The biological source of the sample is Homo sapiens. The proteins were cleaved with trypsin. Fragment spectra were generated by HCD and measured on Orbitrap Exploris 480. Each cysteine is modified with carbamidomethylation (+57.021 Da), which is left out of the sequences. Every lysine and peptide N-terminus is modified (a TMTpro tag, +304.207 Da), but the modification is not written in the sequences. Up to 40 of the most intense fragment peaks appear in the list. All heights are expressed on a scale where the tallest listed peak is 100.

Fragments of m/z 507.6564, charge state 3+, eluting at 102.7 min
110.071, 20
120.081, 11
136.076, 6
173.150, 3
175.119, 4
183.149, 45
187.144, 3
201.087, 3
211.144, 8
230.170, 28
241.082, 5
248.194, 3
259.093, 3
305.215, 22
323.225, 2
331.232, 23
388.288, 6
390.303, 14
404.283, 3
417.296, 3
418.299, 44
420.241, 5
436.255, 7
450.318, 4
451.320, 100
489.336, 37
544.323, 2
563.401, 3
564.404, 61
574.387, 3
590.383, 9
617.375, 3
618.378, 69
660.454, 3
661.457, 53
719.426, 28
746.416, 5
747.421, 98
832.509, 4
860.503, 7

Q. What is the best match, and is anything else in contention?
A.
- LAEEIPLK, very strong, 99%

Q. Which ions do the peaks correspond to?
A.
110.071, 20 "none"
120.081, 11 "none"
136.076, 6 "none"
173.150, 3 "none"
175.119, 4 "none"
183.149, 45 "IP-CO internal"
187.144, 3 "none"
201.087, 3 "AE internal"
211.144, 8 "IP internal"
230.170, 28 "none"
241.082, 5 "EE-H2O internal"
248.194, 3 "none"
259.093, 3 "EE internal"
305.215, 22 "whole tag"
323.225, 2 "none"
331.232, 23 "y3 2+"
388.288, 6 "none"
390.303, 14 "a1"
404.283, 3 "none"
417.296, 3 "none"
418.299, 44 "b1"
420.241, 5 "none"
436.255, 7 "none"
450.318, 4 "none"
451.320, 100 "y1"
489.336, 37 "b2"
544.323, 2 "none"
563.401, 3 "none"
564.404, 61 "y2"
574.387, 3 "none"
590.383, 9 "a3"
617.375, 3 "none"
618.378, 69 "b3"
660.454, 3 "none"
661.457, 53 "y3"
719.426, 28 "a4"
746.416, 5 "none"
747.421, 98 "b4"
832.509, 4 "a5"
860.503, 7 "b5"